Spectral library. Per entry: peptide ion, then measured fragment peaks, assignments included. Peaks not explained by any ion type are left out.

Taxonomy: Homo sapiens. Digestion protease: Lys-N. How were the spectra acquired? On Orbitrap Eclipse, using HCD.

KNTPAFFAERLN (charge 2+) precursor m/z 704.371
120.08 : 126 F immonium
226.12 : 229 b(2)-NH3
243.15 : 166 b(2)
344.20 : 193 b(3)
574.29 : 124 y(10)-H2O 2+
695.37 : 171 p-H2O 2+
695.86 : 284 p-NH3 2+
749.39 : 193 y(6)
896.47 : 231 y(7)
967.49 : 221 y(8)
1047.53 : 276 y(9)-NH3
1064.55 : 1000 y(9)
1165.60 : 357 y(10)
1262.62 : 164 y(11)-NH3
1279.65 : 302 y(11)
Estimated confidence: 99%